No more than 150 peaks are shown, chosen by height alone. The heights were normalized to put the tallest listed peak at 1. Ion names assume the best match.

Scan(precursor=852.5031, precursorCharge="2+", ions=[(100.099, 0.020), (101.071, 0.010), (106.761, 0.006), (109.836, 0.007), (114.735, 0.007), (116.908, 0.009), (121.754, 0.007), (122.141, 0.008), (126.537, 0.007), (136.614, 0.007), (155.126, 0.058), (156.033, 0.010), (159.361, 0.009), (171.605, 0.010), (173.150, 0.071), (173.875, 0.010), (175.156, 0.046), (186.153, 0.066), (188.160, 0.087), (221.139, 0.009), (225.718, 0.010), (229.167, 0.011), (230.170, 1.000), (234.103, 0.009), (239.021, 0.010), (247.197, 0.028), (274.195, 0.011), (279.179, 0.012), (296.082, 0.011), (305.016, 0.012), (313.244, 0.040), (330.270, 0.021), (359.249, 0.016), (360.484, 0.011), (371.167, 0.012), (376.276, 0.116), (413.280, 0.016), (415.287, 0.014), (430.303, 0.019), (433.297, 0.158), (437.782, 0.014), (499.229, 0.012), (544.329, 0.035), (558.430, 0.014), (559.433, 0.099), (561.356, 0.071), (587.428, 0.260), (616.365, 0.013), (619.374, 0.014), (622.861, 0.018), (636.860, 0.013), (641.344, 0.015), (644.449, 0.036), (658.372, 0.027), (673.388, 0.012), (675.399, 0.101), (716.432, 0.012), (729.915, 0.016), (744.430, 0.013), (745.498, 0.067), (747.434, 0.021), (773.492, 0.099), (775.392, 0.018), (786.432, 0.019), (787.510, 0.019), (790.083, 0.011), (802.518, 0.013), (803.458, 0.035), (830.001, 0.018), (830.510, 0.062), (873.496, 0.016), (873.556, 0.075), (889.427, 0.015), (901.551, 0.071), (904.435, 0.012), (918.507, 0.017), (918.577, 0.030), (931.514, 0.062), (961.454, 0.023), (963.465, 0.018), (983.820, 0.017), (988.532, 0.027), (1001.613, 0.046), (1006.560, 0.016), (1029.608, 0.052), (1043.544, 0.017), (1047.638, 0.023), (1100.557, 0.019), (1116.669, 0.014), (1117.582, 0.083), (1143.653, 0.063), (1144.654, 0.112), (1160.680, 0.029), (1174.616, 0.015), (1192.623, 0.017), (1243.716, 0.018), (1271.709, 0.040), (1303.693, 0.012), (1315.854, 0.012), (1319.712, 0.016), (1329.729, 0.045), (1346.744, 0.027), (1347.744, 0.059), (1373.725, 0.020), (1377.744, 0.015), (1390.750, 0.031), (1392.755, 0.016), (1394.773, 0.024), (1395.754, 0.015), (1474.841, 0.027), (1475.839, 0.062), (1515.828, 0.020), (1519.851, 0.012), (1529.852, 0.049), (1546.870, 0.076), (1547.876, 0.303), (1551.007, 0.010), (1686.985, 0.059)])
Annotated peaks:
376.276 → y1 +K[+229.1629]
433.297 → y2 +G
561.356 → y3 +Q
675.399 → y4 +N
803.458 → y5 +Q
931.514 → y7 +GA
1117.582 → y9 +GE
587.428 → b1 +[+229.1629]-K[+229.1629]
644.449 → b2 +G
773.492 → b3 +E
830.510 → b4 +G
901.551 → b5 +A
1029.608 → b6 +Q
1143.653 → b7 +N
1271.709 → b8 +Q
359.249 → y1-NH3
415.287 → y2-H2O
544.329 → y3-NH3
658.372 → y4-NH3
786.432 → y5-NH3
1100.557 → y9-NH3
559.433 → a1
745.498 → a3
802.518 → a4
873.556 → a5
1001.613 → a6
1243.716 → a8
371.167 → QNQ internal
101.071 → imm Q
230.170 → whole tag
Best hit: [+229.1629]-K[+229.1629]GEGAQNQGK[+229.1629] (confidence 99%)
Error: -1.1 ppm | Matched intensity: 55% | From protein: Ribosome-binding protein 1 (Rrbp1, Q99PL5) | Species: Mus musculus | Measured neutral mass: 1702.992 Da | Order not shown by the fragments: none

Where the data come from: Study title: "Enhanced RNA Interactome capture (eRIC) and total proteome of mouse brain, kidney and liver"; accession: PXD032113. Taxonomy: Mus musculus. Experimental condition: strain: C57BL/6J; genotype: wild type. Proteins were cut into peptides with trypsin. Spectra were acquired on Orbitrap Fusion Lumos.